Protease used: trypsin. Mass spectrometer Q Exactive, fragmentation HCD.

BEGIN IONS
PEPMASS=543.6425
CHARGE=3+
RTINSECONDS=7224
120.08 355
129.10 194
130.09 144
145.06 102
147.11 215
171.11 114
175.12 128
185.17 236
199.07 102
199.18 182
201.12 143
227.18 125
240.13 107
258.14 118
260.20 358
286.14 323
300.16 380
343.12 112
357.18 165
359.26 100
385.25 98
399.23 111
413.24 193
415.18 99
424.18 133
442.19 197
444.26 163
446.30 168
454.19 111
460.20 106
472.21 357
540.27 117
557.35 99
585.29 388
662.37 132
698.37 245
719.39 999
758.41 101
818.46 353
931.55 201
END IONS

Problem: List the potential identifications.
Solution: DGIADIILVGSESVIK (confidence 99%)

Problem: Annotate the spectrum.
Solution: y1-H2O at 129.10, y1-NH3 at 130.09, a2 at 145.06, y1 at 147.11, internal GI at 171.11, internal II-CO at 199.18, internal II at 227.18, a3 at 258.14, y2 at 260.20, b3 at 286.14, internal IAD at 300.16, b4 at 357.18, y3 at 359.26, internal IADI at 413.24, y4 at 446.30, b5-H2O at 454.19, b5 at 472.21, b6 at 585.29, y6 at 662.37, b7 at 698.37, y7 at 719.39, y8 at 818.46, y9 at 931.55

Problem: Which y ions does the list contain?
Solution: y1, y2, y3, y4, y6, y7, y8 and y9.